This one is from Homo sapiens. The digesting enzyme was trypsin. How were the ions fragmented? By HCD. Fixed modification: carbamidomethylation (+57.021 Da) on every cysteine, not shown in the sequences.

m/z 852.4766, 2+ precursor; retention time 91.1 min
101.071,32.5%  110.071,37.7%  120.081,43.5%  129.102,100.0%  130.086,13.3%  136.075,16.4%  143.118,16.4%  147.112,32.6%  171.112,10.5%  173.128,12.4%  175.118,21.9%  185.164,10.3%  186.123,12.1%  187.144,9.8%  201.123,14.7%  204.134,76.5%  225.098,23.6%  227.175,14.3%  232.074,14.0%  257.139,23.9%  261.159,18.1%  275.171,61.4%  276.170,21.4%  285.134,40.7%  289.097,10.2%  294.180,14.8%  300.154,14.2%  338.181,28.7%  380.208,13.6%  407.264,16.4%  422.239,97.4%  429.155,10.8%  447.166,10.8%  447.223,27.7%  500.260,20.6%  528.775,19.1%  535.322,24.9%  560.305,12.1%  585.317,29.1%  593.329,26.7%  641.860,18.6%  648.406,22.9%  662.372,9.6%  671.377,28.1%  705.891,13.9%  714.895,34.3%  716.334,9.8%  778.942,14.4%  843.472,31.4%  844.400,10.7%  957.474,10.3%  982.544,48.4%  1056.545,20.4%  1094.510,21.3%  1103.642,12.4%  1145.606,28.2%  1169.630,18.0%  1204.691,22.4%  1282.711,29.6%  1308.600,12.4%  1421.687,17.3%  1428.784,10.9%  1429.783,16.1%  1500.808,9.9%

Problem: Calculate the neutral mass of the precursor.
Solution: M = (m/z − 1.00728) × 2 = 1702.939 Da.

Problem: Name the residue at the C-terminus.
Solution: Residue: lysine (K).

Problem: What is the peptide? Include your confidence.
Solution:
  FKSHTDQLVLIFAGK 99%

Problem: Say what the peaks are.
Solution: y1-H2O (129.102); y4 (422.239); y2 (204.134); y3 (275.171); Imm-F (120.081); Imm-H (110.071); y13^2+ (714.895); y1 (147.112); Imm-Q (101.071); precursor-H2O^2+ (843.472); b11 (1282.711); b10^2+ (585.317); y12^2+ (671.377); y5 (535.322); int(SH) (225.098); y6 (648.406); y11 (1204.691); b2 (276.170); b4 (500.260); b9 (1056.545); b9^2+ (528.775); b11^2+ (641.860); int(IF) (261.159); b10 (1169.630); b12 (1429.783); y14^2+ (778.942); int(LI) (227.175); y13-H2O^2+ (705.891); y1-NH3 (130.086); y10 (1103.642); y2-H2O (186.123); y13 (1428.784); b7 (844.400); b8 (957.474); b13 (1500.808); b6 (716.334); y12-H2O^2+ (662.372)

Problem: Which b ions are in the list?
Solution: b2, b4, b6, b7, b8, b9, b10, b11, b12 and b13.

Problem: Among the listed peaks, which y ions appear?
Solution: y1, y2, y3, y4, y5, y6, y10, y11, y12, y13 and y14.